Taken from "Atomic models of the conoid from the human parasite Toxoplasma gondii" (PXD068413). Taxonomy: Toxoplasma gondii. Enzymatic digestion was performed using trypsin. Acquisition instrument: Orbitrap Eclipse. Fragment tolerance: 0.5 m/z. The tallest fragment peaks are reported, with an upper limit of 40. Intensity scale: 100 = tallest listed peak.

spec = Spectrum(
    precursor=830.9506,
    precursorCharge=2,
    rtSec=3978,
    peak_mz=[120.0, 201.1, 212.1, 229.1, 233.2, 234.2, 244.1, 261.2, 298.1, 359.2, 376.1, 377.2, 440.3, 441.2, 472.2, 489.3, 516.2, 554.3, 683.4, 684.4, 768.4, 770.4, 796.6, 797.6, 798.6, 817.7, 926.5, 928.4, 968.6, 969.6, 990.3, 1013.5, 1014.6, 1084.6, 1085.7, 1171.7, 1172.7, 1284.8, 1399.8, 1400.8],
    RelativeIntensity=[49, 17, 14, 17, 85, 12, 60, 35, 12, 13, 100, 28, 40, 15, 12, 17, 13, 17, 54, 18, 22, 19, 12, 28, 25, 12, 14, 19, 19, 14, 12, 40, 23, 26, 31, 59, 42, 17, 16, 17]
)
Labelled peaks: 212.1: b3-H2O+ | 234.2: y2+ | 359.2: b4-H2O+ or y4-NH3+ | 376.1: y4+ | 377.2: b4+ | 472.2: b5-H2O+ or y10++ | 489.3: y5+ | 926.5: y10-NH3+ | 928.4: b9-NH3+ | 1171.7: y12+ | 1284.8: y13+ | 1399.8: a15+
Suggested sequence: AGTM(ox)LVEVQGGLLAASK
Certainty: 99%
PTMs: oxidation on M4; Error: +0.1 ppm; Matched intensity: 29%; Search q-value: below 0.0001; From protein: Uncharacterized protein (TGME49_262933, S8GMC0); Position in protein: 440-456; Taxon: Toxoplasma gondii; Precursor neutral mass: 1659.887 Da; Order not shown by the fragments: A1-M4, V6-L12, S16-K17